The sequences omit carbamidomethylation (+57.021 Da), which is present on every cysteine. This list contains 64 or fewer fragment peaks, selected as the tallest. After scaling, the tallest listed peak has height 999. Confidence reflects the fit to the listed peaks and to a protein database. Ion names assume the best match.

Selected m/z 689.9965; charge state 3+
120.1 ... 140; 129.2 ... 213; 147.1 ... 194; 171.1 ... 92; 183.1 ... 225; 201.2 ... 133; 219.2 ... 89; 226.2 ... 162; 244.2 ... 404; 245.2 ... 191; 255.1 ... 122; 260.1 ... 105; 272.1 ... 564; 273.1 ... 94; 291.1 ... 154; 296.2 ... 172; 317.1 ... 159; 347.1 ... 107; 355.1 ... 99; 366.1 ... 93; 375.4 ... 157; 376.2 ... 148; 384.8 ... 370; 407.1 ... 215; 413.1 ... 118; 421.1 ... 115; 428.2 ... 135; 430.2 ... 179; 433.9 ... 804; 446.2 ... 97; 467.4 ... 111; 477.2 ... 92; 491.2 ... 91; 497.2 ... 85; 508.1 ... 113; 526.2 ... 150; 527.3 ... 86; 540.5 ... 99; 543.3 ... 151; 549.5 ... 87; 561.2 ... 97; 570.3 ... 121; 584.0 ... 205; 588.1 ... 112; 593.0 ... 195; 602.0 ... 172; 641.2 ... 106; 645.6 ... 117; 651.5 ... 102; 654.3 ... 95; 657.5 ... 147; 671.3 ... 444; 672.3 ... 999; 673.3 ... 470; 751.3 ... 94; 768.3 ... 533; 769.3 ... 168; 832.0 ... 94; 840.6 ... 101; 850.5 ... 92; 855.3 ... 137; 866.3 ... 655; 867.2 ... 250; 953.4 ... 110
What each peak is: 272.1 is y2 +PR, 526.2 is y4 +SS[Phospho], 641.2 is y5 +D, 866.3 is y7 +PQ, 953.4 is y8 +S, 226.2 is b2 +KP, 355.1 is b3 +E, 840.6 is b7, 602.0 is b11++, 543.3 is y5-H3PO4, 671.3 is y6-H3PO4, 751.3 is y6-H2O, 768.3 is y7-H3PO4, 384.8 is y7-H3PO4++, 421.1 is y3-H2O or b7++, 433.9 is y7++ or b12+++, 508.1 is b9++ or y4-H2O, 657.5 is prec-H3PO4+++, 120.1 is immonium F, 867.2 is y7 isotope
Best hit: KPEKPLFSSTSPQDSS[Phospho]PR
Assignment confidence: firm, 98%
Modified residues: phosphorylation on S16
Elemental formula: C86H139N24O33P
Calculated monoisotopic mass: 2066.9674 Da
Error: +0.1 ppm
Explained intensity: 42%
Cleavages seen: 8 of 17
Measured neutral mass: 2066.968 Da

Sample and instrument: The sample under study is from Mus musculus. The study asks how the piRNA-guided protein MIWI2 directs de novo DNA methylation of young transposable elements in male foetal germ cells. Anti-HA affinity purifications from foetal testes of mice carrying HA-tagged SPOCD1 were compared with the same purification from wild-type testes to find SPOCD1-associated proteins, with lysates treated with benzonase. Conditions of this sample: material: foetal testis; time: embryonic day 16.5; genotype: Spocd1 HA-tagged (Spocd1HA/+); treatment: benzonase; extract: anti-HA immunoprecipitation. The peptides come from proteins digested with trypsin. Mass spectrometer: Orbitrap Fusion Lumos. Fragmentation method: HCD. The fragment scans are low resolution (about ±0.5 m/z).